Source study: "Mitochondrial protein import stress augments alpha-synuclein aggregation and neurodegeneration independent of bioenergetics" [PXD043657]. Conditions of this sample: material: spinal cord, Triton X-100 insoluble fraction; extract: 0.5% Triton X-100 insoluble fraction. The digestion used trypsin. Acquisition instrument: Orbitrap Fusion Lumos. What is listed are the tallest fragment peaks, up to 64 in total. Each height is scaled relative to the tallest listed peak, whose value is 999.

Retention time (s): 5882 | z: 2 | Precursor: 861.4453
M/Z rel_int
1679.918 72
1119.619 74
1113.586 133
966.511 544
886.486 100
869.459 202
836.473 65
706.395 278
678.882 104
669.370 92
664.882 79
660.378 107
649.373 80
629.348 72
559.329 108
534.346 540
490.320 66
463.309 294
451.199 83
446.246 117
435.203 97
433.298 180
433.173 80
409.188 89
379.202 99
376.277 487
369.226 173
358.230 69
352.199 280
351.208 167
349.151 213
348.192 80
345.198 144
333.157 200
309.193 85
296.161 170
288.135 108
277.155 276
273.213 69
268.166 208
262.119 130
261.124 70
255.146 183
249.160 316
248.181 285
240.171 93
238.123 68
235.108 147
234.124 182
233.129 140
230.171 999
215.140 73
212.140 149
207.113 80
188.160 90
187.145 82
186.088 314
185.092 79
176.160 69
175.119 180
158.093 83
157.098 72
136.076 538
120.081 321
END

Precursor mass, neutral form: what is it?
It is 1720.876 Da, since (m/z − 1.00728) × 2 gives that value.

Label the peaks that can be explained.
376.277 y1
463.309 y2
534.346 y3
649.373 y4
706.395 y5
869.459 y6
966.511 y7
1113.586 y8
277.155 b2
348.192 b3
249.160 a2
333.157 internal ANF
349.151 internal YAN
409.188 internal NFF
433.173 internal PYGD
120.081 immonium F
136.076 immonium Y
230.171 intact tag

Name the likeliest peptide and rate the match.
* IYANFFPYGDASK(+229.16), secure

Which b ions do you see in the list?
b2 and b3.

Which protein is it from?
Neuron-specific calcium-binding protein hippocalcin (Hpca, P84075), residues 51 to 63; the same sequence is also encoded elsewhere (other genes: 1).

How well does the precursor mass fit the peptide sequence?
The error is +5.6 ppm, given a calculated m/z of 861.4405.

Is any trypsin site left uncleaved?
No missed sites.